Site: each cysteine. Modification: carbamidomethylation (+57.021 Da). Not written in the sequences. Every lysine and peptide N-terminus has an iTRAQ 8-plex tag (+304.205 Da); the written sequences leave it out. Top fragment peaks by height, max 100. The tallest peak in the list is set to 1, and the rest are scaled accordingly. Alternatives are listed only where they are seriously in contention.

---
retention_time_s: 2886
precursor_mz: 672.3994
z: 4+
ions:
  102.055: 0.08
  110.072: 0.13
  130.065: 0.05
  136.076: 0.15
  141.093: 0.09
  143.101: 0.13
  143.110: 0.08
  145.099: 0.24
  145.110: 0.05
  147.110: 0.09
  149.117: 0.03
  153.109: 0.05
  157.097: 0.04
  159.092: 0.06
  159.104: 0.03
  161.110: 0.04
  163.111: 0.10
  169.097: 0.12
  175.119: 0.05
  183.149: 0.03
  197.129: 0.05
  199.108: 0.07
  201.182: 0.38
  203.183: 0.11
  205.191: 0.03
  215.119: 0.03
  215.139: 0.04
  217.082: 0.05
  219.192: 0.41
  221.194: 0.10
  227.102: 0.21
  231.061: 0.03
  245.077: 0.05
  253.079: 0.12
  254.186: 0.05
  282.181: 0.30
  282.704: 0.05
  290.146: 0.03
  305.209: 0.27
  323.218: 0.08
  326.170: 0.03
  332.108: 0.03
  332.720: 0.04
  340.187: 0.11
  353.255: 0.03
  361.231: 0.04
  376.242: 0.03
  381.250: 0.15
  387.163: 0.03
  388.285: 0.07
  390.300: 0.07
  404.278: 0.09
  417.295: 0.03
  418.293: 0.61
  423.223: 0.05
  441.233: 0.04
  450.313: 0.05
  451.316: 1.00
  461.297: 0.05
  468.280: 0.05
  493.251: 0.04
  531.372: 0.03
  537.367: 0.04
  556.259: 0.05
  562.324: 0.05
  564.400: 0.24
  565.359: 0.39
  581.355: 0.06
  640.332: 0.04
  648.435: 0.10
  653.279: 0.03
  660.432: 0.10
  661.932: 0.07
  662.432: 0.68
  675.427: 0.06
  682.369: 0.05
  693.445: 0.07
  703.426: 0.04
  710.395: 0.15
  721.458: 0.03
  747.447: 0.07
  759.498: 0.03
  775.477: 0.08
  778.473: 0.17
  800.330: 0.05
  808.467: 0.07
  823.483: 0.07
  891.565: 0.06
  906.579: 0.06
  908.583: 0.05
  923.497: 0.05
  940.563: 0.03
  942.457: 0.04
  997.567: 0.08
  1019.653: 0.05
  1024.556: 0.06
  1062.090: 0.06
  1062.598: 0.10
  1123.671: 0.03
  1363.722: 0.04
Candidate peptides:
  IFVGGLKPELTDDEIK 0.99
PTMs: only the fixed ones
Error: -1.3 ppm
Share of listed intensity explained: 46%
Backbone bonds with an ion: 13 of 15
Protein: RNA recognition motif (RRM) (C7M84_003220, A0A3R7T1U5)
Location: 138-153
Order not fixed by the main ion series: V3-G4, P8-E9
Fragment annotation:
y1+: 451.316
y2+: 564.400
y2++: 282.704
y3+: 693.445
y4+: 808.467
y5+: 923.497
y6+: 1024.556
y9+: 1363.722
y9++: 682.369
b1+: 418.293
b2+: 565.359
b4+: 721.458
b5+: 778.473
b6+: 891.565
b7++: 662.432
b9++: 775.477
b13++: 997.567
b14++: 1062.090
y3-H2O+: 675.427
a1+: 390.300
a2+: 537.367
internal-TDD: 332.108
internal-PEL: 340.187
internal-PELT: 441.233
internal-PELTD: 556.259
internal-GGLK: 660.432
Imm-E: 102.055
whole tag: 305.209
b14++ iso1: 1062.598

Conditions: Organism of origin: Penaeus vannamei. Sample details: material: hepatopancreas; treatment: white spot syndrome virus infection; time: 12 h post infection. Digestion was done with trypsin. Recorded on Q Exactive HF.